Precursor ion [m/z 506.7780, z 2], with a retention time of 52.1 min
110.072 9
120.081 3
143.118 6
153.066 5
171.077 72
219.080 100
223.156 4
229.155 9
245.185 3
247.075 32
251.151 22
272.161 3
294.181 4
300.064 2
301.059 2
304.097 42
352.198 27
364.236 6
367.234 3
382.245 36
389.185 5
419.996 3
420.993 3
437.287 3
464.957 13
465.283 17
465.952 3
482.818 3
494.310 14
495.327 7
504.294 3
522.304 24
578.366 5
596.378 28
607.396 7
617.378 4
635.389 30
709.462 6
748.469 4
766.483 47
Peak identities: {"245.185": "y2", "382.245": "y3", "495.327": "y4", "596.378": "y5", "709.462": "y6", "766.483": "y7", "247.075": "b2", "304.097": "b3", "364.236": "y3-H2O", "578.366": "y5-H2O", "748.469": "y7-H2O", "219.080": "a2", "223.156": "int. LH-CO", "251.151": "int. LH", "272.161": "int. GIT", "352.198": "int. TLH", "465.283": "int. ITLH", "110.072": "imm H"}
Possible peptides: {"DMGITLHLL": "99%"}
Mods: none
Elemental formula: C45H77N11O13S
Monoisotopic mass: 1011.5423 Da
Explained intensity: 64%
Backbone bonds with an ion: 6 of 8
From protein: Sec1 family domain-containing protein 1 (SCFD1, Q8WVM8)
Location: 67-75
Protein's organism: Homo sapiens
Precursor neutral mass: 1011.541 Da
Residues the ladder does not order: D1-M2

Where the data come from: The specimen is from Homo sapiens. Precursor fragmentation: HCD.